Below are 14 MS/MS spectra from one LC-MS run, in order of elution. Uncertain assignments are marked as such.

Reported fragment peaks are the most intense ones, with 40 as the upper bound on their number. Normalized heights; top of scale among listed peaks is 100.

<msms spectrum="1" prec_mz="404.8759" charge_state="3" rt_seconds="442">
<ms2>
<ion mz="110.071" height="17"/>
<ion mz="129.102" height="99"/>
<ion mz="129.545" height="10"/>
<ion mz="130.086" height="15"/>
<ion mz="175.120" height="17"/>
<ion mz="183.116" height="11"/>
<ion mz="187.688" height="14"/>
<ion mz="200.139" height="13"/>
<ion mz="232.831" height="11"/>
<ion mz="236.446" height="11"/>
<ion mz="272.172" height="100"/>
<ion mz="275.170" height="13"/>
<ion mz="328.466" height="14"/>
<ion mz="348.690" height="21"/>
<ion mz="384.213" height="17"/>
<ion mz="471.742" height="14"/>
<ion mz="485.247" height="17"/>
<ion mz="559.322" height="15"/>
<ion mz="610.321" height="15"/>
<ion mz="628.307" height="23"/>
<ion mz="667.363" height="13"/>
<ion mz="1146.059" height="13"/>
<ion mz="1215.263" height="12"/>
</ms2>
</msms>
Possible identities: {"DKAMAHVNAGAK": "very likely"}
Modifications: none
Mass error: -1.8 ppm
Residues the ladder does not order: D1-K2, A3-M4, V7-A9, G10-K12
Identified fragments:
H immonium: 110.071
y1-H2O: 129.102
y1-NH3: 130.086
y2-H2O: 200.139
y3: 275.170
y7++: 348.690
y8++: 384.213
y10++: 485.247
y6: 559.322

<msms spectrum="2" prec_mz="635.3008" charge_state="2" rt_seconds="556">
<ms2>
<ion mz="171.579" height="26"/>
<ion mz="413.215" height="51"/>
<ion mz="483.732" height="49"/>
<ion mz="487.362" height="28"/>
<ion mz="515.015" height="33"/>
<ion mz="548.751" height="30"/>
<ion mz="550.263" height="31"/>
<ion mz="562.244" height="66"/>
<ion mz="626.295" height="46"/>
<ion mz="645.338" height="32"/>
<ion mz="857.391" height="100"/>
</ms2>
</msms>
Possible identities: {"YDADRVHHEK": "very likely"}
Modifications: none
Mass error: -2.2 ppm
Residues the ladder does not order: Y1-V6, H8-E9
Identified fragments:
y3: 413.215
y4: 550.263
b9++: 562.244
prec-H2O++: 626.295
b7: 857.391

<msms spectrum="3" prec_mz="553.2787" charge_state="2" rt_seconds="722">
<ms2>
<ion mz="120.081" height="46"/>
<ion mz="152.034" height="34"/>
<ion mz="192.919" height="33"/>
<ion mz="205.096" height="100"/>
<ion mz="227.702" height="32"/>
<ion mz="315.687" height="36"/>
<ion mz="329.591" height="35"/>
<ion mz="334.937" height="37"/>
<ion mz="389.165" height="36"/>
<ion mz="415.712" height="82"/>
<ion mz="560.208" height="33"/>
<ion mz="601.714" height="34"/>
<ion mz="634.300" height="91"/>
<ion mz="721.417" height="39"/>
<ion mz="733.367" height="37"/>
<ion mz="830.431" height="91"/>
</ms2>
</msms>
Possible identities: {"FGAPVGATEEK": "very likely"}
Modifications: none
Mass error: -2.1 ppm
Residues the ladder does not order: F1-G2, G6-K11
Identified fragments:
F immonium: 120.081
b2: 205.096
y8++: 415.712
y6: 634.300
y7: 733.367
y8: 830.431

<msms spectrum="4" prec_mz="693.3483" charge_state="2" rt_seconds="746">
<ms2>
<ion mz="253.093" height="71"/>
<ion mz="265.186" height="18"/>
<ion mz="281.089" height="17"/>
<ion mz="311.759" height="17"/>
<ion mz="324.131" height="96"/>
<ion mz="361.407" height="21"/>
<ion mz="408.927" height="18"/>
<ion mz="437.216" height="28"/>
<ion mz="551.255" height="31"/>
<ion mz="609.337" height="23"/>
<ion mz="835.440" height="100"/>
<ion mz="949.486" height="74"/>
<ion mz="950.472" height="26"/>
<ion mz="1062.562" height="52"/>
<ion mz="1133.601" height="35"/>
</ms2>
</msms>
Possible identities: {"DHALNPEHPVTR": "very likely"}
Modifications: none
Mass error: -2.0 ppm
Residues the ladder does not order: D1-H2, P6-E7, H8-R12
Identified fragments:
b2: 253.093
b3: 324.131
b4: 437.216
b5: 551.255
y5: 609.337
y7: 835.440
y8: 949.486
y9: 1062.562
y10: 1133.601

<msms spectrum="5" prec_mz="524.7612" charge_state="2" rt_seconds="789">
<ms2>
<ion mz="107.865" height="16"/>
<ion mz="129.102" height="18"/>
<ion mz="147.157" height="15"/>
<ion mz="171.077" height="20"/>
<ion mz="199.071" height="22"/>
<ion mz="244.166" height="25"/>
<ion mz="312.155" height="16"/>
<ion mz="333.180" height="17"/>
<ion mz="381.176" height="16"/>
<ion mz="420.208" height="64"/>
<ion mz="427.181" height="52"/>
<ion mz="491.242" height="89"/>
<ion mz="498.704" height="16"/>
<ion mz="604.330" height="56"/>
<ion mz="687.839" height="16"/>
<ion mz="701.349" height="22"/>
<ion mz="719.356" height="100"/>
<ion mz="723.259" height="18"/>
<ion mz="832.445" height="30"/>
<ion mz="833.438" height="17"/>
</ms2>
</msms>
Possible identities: {"ESLDLASGEK": "near certain"}
Modifications: none
Mass error: -0.5 ppm
Residues the ladder does not order: E1-S2, G8-K10
Identified fragments:
y1-H2O: 129.102
b2-H2O: 199.071
b3-H2O: 312.155
y3: 333.180
y4: 420.208
b4-H2O: 427.181
y5: 491.242
y6: 604.330
y7-H2O: 701.349
y7: 719.356
y8: 832.445

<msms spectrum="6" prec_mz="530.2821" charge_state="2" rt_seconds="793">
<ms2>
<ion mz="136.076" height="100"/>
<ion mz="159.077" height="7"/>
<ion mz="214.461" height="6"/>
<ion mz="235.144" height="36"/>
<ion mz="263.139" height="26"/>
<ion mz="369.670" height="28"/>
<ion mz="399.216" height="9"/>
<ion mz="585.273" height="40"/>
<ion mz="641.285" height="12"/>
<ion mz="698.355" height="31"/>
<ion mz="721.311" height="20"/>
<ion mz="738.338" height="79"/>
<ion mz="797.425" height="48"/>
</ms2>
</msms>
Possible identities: {"YVVIGHSER": "very likely"}
Modifications: none
Mass error: -1.2 ppm
Residues the ladder does not order: Y1-V2, G5-R9
Identified fragments:
Y immonium: 136.076
a2: 235.144
b2: 263.139
y7++: 399.216
y5: 585.273
y6: 698.355
y7: 797.425

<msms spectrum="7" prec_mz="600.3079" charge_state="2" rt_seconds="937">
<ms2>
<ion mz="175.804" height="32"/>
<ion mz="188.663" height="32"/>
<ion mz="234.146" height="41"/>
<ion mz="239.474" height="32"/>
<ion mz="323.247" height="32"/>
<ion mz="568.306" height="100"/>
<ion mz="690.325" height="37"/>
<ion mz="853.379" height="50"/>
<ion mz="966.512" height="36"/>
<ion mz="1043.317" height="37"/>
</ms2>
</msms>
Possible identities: {"TRDVAM(+15.99)YISK": "very likely"}
Modifications: oxidation on M6
Mass error: -0.3 ppm
Residues the ladder does not order: T1-M6, S9-K10
Identified fragments:
y2: 234.146
prec-CH4SO++: 568.306
b6: 690.325
b7: 853.379

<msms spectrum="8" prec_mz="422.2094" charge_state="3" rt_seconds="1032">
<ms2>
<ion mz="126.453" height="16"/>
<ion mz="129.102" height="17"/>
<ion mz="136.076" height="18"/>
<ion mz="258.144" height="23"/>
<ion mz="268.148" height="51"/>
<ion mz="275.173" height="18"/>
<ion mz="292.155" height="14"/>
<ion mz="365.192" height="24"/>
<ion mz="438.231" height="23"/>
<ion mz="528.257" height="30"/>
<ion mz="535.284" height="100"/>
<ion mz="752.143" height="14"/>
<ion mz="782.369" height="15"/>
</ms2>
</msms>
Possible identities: {"NIHYMAPYQK": "near certain"}
Modifications: none
Mass error: -0.5 ppm
Residues the ladder does not order: N1-H3, M5-A6, Q9-K10
Identified fragments:
y1-H2O: 129.102
Y immonium: 136.076
y2-NH3: 258.144
y4++: 268.148
y2: 275.173
b3: 365.192
y3: 438.231
b4: 528.257
y4: 535.284

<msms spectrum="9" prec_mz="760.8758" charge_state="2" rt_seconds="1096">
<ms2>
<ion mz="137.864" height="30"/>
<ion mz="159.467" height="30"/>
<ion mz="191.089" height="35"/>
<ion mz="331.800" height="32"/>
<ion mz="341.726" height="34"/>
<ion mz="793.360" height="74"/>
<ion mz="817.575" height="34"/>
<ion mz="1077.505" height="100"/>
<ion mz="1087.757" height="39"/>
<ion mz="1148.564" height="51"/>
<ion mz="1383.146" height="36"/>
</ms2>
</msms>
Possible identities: {"SATIAGNISTNAGGMR": "toss-up"}
Identified fragments:
y8: 793.360
y11: 1077.505
y12: 1148.564

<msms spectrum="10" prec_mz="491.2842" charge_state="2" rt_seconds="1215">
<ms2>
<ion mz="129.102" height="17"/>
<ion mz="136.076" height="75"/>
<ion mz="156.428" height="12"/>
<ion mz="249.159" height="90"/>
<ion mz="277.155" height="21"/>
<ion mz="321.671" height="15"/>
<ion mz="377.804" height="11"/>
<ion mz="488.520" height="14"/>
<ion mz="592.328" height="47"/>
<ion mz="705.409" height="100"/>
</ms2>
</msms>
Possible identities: {"YIIGTISSK": "very likely"}
Modifications: none
Mass error: -0.4 ppm
Residues the ladder does not order: Y1-I2, G4-K9
Identified fragments:
y1-H2O: 129.102
Y immonium: 136.076
a2: 249.159
b2: 277.155
y6: 592.328
y7: 705.409

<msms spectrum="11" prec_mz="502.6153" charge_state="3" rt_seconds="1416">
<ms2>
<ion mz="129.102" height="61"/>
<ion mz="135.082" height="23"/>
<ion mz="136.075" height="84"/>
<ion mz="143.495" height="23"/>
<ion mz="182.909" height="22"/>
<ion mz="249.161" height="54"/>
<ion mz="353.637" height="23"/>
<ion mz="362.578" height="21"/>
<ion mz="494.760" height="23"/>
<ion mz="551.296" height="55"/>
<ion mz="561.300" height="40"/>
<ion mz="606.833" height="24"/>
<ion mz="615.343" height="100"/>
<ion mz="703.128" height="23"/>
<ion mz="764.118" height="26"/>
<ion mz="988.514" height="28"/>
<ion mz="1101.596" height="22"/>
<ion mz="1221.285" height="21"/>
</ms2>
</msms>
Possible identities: {"YLKLAENIEKER": "very likely"}
Modifications: none
Mass error: -0.6 ppm
Residues the ladder does not order: Y1-L2, A5-I8, E9-R12
Identified fragments:
Y immonium: 136.075
a2: 249.161
y8++: 494.760
y9++: 551.296
y4: 561.300
y10-NH3++: 606.833
y10++: 615.343
y8: 988.514
y9: 1101.596

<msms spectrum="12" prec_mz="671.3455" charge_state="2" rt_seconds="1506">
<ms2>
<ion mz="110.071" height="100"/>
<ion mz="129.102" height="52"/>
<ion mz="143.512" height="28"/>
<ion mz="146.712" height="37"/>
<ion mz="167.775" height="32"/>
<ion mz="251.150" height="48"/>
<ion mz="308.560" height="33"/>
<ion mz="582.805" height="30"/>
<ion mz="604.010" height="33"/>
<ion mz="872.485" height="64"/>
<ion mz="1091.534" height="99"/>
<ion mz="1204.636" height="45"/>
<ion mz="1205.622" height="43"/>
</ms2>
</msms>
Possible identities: {"HLDEMTEVLVR": "toss-up"}
Identified fragments:
H immonium: 110.071
b2: 251.150
y9: 1091.534
y10: 1204.636

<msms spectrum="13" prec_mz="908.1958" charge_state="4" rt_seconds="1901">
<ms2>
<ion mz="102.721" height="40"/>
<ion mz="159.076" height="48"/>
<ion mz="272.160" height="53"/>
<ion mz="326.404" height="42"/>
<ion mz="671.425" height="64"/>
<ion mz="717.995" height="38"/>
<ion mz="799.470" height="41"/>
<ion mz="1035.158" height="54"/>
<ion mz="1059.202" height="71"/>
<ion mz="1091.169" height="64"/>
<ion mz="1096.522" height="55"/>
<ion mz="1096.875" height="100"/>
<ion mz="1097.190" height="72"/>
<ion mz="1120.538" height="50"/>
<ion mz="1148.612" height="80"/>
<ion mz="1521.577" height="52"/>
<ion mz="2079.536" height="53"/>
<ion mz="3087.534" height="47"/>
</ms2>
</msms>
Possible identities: {"SALANAENNHNMDPEKLYIDQIYADQGPTLKR": "toss-up"}
Identified fragments:
b2: 159.076
b3: 272.160
y6: 671.425
y7: 799.470
y28+++: 1096.522
y10: 1148.612

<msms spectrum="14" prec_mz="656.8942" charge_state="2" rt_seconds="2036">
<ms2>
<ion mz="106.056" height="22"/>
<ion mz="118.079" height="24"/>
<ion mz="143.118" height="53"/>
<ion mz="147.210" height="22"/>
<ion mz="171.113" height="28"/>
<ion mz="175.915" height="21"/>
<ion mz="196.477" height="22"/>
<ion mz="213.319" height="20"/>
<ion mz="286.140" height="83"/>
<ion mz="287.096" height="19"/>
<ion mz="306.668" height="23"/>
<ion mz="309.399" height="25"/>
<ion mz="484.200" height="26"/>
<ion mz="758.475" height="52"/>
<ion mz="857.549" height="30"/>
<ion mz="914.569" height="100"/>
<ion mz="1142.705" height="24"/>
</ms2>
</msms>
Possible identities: {"GIDLGVANSILIK": "very likely"}
Modifications: none
Mass error: -1.8 ppm
Residues the ladder does not order: G1-I2, A7-K13
Identified fragments:
a2: 143.118
b2: 171.113
b3: 286.140
y7: 758.475
y8: 857.549
y9: 914.569

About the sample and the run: The sample under study is from Eubacterium maltosivorans. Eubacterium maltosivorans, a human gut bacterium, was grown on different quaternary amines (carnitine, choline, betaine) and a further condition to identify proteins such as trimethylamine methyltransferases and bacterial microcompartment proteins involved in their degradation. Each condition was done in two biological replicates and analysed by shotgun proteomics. Sample details: material: cells; medium: basal medium with 2.5 g/L peptone and 2.5 g/L yeast extract; treatment: choline; dose: 20 mM; time: late exponential phase. Digestion: trypsin. Instrument and fragmentation method: Orbitrap Exploris 480, HCD.